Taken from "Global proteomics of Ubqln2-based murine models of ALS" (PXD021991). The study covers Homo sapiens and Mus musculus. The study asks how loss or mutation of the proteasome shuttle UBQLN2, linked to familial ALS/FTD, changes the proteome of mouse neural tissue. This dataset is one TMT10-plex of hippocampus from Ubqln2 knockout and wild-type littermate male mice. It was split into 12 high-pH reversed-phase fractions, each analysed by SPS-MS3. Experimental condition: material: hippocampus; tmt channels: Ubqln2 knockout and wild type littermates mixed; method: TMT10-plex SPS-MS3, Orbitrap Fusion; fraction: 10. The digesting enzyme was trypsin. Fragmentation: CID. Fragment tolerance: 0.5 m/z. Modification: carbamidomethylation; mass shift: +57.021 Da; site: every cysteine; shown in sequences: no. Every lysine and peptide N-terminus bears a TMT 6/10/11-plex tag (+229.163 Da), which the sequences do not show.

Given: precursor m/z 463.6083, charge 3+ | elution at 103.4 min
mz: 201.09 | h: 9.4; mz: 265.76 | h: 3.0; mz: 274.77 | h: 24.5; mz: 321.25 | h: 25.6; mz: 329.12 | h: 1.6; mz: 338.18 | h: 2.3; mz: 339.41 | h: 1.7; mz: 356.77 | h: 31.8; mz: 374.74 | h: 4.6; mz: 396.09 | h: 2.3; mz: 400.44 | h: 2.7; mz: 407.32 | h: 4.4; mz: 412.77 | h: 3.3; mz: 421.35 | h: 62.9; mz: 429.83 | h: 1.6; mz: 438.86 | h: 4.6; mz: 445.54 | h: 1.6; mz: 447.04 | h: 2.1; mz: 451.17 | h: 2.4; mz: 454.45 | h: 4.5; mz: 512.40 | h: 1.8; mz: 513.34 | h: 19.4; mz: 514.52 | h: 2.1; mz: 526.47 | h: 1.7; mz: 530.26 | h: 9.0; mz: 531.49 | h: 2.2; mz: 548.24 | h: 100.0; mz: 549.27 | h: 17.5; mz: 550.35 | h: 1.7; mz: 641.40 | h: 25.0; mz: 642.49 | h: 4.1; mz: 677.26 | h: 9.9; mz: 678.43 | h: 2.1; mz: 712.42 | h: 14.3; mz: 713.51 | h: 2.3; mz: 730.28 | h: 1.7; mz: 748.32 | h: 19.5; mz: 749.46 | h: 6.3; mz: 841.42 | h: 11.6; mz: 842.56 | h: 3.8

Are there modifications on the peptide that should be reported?
Nope.

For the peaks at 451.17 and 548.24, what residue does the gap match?
The peaks are 97.07 apart, matching proline (P) with residue mass 97.05.

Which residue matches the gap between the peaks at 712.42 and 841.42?
The distance between the peaks is 129.00, which fits the residue mass of glutamate (E), 129.04.

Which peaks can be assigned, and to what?
338.18 [y2], 451.17 [y3], 548.24 [y4], 274.77 [y4²⁺], 677.26 [y5], 748.32 [y6], 374.74 [y6²⁺], 438.86 [y7²⁺], 513.34 [b3], 641.40 [b4], 321.25 [b4²⁺], 712.42 [b5], 356.77 [b5²⁺], 841.42 [b6], 421.35 [b6²⁺], 530.26 [y4-H2O], 514.52 [b3+i], 549.27 [y4+i], 642.49 [b4+i], 678.43 [y5+i], 713.51 [b5+i], 749.46 [y6+i], 842.56 [b6+i]

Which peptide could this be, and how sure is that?
LGIQAEPLYR
P(correct): 0.99
Runners-up: none

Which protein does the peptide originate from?
Microtubule-associated protein 1A (MAP1A, P78559, Homo sapiens), residues 169 to 178; the same sequence is also encoded elsewhere (other genes: 1).

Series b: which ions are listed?
b3, b4, b5 and b6.

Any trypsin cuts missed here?
None present.